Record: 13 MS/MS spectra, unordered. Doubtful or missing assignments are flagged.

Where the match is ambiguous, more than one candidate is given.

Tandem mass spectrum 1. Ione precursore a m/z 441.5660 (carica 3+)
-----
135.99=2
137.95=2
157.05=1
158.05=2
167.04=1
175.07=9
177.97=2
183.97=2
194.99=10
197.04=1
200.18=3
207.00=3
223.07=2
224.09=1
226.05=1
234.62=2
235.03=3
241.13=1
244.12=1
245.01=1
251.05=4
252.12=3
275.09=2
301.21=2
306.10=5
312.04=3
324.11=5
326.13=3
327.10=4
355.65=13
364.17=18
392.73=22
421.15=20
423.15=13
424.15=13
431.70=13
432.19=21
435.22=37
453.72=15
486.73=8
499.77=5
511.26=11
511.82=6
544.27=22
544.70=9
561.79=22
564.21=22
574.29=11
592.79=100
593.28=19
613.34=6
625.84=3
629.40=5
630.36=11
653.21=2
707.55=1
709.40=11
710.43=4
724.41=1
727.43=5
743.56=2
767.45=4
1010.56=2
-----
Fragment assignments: no assignments
Possible identities: unassigned

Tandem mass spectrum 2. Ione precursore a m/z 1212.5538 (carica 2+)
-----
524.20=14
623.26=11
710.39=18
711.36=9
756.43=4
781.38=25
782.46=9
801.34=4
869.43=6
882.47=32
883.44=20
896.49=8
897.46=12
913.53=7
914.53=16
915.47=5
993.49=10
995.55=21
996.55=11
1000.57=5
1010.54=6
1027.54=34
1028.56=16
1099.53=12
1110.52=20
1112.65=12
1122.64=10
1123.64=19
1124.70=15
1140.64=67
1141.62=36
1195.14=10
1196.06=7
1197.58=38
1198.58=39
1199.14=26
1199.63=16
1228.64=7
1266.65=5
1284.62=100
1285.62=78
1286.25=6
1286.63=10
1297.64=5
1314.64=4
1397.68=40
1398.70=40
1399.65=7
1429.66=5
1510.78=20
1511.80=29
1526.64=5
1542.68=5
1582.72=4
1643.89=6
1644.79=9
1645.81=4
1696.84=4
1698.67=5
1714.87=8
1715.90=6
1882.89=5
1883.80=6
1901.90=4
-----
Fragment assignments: no assignments
Possible identities: no peptide assigned

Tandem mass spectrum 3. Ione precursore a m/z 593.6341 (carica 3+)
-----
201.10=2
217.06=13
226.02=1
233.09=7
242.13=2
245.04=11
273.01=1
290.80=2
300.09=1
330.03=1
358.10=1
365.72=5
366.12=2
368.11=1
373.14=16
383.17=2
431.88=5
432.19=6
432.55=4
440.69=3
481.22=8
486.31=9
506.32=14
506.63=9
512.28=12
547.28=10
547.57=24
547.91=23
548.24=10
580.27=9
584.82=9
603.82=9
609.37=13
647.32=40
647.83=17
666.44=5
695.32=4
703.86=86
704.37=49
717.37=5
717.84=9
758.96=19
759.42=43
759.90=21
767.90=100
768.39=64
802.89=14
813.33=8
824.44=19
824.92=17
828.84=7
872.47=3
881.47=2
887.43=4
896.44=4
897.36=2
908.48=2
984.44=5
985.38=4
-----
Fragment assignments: y12++ 603.82 | y13++ +S 647.32 | y13+++ 432.19 | y14++ +L 703.86 | y15++ +Q 767.90 | y15+++ 512.28 | y16++ +L 824.44 | b2 +ML 245.04 | b3 +Q 373.14 | b4 +L 486.31 | y3-NH3 366.12 | y15-H2O++ 758.96 | a2 217.06
Possible identities:
1) MLQLSAADAGGFYAVHK (0.90)
PTMs: none
Formula: C80H123N21O23S
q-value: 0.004
Protein: Nucleoside diphosphate kinase (ndk, A0A1E7YTN7)

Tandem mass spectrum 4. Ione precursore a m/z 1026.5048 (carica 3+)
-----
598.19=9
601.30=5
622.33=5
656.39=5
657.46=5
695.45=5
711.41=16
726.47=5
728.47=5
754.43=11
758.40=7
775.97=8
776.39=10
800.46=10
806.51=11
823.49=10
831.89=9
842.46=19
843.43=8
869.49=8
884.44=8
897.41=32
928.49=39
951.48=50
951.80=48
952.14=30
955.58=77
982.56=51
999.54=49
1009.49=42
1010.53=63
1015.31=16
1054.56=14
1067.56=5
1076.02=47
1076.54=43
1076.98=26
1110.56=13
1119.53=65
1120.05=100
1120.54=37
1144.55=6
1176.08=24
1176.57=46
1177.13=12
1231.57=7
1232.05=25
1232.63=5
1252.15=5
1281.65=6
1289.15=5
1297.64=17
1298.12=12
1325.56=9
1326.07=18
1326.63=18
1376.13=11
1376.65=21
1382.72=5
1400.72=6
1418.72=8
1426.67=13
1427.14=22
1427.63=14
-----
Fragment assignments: no assignments
Possible identities: unknown

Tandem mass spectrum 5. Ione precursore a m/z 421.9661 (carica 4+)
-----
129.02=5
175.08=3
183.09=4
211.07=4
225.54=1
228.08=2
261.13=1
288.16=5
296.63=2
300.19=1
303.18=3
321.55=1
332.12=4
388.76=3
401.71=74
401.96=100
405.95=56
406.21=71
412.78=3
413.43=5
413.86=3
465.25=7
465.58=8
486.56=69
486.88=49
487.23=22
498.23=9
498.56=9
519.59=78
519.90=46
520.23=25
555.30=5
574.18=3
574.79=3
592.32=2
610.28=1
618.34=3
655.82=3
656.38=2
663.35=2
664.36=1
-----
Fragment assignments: no assignments
Possible identities: unassigned

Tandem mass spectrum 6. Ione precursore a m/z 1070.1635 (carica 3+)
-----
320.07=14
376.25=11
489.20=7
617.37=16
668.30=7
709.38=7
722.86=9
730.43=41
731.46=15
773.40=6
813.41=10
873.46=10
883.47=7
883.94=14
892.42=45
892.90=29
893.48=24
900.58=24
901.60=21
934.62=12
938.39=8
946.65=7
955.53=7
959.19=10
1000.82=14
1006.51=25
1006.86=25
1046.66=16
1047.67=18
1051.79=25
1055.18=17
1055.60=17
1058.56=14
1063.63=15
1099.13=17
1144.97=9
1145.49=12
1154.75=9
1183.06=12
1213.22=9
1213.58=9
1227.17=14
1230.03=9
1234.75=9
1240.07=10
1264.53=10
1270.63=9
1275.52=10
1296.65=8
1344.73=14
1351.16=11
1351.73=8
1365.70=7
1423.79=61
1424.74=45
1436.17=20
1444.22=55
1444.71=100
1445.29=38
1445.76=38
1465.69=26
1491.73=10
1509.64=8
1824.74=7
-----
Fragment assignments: no assignments
Possible identities: no confident match

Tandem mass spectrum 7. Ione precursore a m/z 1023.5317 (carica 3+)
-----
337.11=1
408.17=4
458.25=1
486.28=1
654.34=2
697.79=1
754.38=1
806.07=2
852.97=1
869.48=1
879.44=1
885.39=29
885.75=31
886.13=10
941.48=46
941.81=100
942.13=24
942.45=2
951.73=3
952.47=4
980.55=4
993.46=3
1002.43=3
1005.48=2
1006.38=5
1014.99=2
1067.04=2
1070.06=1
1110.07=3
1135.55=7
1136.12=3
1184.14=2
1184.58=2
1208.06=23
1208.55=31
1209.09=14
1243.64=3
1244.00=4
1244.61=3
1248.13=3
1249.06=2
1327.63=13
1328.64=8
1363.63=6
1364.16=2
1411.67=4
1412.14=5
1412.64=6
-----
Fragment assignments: y22++ 1110.07 | y24++ +PV 1208.55 | y25++ +A 1244.00 | y27++ +PA 1327.63 | y27+++ 885.75 | y29++ +PA 1411.67 | y29+++ 941.81 | b7 654.34 | y9-NH3 980.55
Possible identities:
1) FVPAPAAPVSPSASEVGASDFSIVTPARQGR (0.60)

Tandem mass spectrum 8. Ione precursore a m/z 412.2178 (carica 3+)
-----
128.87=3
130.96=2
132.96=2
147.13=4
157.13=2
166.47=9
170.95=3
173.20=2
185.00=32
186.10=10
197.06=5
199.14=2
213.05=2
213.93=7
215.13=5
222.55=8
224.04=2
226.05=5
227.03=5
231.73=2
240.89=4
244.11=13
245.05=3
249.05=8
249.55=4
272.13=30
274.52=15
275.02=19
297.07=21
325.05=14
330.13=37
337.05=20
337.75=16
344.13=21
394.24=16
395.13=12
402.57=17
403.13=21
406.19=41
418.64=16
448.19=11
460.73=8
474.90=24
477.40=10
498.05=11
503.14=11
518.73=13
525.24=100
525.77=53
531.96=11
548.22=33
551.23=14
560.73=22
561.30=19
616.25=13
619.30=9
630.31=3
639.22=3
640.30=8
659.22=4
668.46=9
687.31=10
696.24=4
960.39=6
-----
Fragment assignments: no assignments
Possible identities: unknown

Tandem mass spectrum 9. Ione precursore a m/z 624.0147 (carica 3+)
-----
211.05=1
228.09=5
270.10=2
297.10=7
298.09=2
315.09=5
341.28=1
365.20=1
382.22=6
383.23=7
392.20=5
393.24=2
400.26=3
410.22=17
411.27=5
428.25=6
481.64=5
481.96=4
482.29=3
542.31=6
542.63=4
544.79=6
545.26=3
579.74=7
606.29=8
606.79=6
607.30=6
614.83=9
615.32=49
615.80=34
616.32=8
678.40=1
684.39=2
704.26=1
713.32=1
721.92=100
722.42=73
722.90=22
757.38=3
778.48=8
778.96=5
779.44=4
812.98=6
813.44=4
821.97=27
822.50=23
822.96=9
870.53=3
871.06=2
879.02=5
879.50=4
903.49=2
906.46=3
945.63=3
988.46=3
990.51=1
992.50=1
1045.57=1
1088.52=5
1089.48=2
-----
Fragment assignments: y13++ 721.92 | y14++ +I 778.48 | y15++ +S 821.97 | y16++ +N 879.02 | b2 +IN 228.09 | b3 +S 315.09 | b4 +I 428.25 | b3-H2O 297.10 | b4-H2O 410.22
Possible identities:
1) INSIPGVLDNGIFAQRR (0.90)
PTMs: none
Formula: C82H136N26O24
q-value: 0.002
Protein: Ribose-5-phosphate isomerase A (rpiA, A0A1E7YMQ5)

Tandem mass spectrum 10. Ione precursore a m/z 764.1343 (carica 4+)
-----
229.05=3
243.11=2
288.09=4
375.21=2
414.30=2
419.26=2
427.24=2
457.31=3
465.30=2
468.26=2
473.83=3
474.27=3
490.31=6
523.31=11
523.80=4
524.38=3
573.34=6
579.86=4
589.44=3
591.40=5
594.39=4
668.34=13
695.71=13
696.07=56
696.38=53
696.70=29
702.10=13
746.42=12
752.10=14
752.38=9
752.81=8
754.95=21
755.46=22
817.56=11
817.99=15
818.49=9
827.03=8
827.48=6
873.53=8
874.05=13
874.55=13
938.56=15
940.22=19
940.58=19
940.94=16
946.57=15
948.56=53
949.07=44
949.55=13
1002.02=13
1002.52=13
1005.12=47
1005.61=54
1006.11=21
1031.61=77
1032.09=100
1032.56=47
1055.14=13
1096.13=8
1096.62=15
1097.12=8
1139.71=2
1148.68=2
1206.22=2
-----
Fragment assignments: y5 594.39 | y15++ 827.03 | y17++ +DQ 948.56 | y18++ +I 1005.12 | y20+++ +QV 746.42 | b3 +MGV 288.09 | b4 +M 419.26 | b5 +A 490.31 | b9 946.57 | b10++ +V 523.31 | y15-H2O++ 817.99 | b6-H2O 573.34
Possible identities:
1) MGVMATINQVIDQDTAAIVVEEMGHRPK (0.90)
PTMs: none
Formula: C129H217N37O42S3
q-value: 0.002
Protein: Translation initiation factor IF-2 (infB, A0A1E7YJR0)

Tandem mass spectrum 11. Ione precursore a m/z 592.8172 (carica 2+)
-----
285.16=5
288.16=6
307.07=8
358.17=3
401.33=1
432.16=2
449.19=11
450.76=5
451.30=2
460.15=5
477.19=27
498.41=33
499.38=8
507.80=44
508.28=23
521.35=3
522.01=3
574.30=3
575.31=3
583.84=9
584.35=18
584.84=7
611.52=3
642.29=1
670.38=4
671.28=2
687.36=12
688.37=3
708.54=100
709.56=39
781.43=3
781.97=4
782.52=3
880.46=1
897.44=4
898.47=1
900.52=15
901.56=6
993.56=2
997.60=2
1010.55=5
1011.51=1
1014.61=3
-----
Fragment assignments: y2 +LR 288.16 | y3 +I 401.33 | b7 897.44 | b8 +L 1010.55 | y5-H2O 670.38 | b7++ or y7-H2O++ 449.19 | p-H2O++ 583.84 | y5-H2O 13C 671.28 | b7 13C 898.47
Possible identities:
1) (+42.01)-MPPEMRILR (0.85)
PTMs: acetylation on the N-terminus
Formula: C51H89N15O13S2
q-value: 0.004
Protein: CRISPR-associated protein Cas6 C-terminal domain-containing protein (BAE27_11240, A0A1E7YL81)

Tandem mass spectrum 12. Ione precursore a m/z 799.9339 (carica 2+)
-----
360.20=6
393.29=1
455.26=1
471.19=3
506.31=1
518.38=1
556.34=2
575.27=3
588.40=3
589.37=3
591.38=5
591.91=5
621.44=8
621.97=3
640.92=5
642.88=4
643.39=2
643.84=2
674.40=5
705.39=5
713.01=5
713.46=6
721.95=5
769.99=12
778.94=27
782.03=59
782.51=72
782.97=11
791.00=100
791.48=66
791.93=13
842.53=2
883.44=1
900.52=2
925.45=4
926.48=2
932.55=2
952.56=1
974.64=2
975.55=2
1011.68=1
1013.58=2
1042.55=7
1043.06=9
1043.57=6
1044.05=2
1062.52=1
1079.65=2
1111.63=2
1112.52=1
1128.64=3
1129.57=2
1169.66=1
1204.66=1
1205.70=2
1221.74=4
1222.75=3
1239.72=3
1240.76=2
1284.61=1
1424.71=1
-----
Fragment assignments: y3 +NAR 360.20 | y5 +LD 588.40 | y10++ 621.44 | b10 1239.72 | b10-H2O 1221.74 | p-H2O++ 791.00 | b10 13C 1240.76
Possible identities:
1) ELDRLRVELDNAR (0.55)

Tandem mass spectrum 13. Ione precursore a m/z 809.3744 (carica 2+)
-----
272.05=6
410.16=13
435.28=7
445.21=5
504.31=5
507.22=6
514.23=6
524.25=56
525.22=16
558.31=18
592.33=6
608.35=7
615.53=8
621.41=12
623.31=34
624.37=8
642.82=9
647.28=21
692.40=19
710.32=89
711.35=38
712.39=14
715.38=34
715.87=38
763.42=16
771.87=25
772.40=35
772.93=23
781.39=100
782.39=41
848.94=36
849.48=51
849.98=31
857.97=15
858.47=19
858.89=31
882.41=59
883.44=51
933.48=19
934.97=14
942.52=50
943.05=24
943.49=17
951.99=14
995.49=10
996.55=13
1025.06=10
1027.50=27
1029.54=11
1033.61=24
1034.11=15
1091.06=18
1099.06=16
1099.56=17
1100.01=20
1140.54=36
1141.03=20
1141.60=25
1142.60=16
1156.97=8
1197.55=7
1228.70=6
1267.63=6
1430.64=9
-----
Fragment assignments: no assignments
Possible identities: unassigned

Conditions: organism=Acidithiobacillus caldus. Protein digestion was performed with trypsin. The instrument in this experiment was LTQ Orbitrap Elite. The fragment scans are low resolution (about ±0.5 m/z).